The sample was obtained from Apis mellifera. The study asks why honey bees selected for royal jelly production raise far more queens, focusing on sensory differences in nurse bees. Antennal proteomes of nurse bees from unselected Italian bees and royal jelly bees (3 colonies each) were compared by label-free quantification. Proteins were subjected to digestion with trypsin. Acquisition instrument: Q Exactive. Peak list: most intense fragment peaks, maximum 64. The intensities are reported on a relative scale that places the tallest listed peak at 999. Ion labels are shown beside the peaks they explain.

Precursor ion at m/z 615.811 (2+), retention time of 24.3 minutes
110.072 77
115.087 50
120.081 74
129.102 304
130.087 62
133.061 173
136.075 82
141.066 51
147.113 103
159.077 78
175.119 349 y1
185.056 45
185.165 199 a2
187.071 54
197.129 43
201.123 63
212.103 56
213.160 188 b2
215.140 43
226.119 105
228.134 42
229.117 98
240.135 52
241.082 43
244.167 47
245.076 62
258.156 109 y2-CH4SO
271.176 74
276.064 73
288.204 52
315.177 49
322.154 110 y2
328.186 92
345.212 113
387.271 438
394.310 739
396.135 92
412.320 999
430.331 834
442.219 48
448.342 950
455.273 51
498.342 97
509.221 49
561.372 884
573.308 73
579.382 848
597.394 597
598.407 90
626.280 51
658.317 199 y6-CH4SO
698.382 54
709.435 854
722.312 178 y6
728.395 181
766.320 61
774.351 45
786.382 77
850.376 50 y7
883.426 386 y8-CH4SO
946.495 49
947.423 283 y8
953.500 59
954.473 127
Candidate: VLAPQGVEDM[+15.9949]R 0.90
Mods: oxidation on M10
Calculated mass: 1229.6074 Da
Intensity explained: 16%
Bonds covered: 6 of 10
Source protein: Multiple inositol polyphosphate phosphatase 1 (LOC100577002, A0A7M7GS32)
Location: 125-135
Organism: Apis mellifera
Measured neutral mass: 1229.607 Da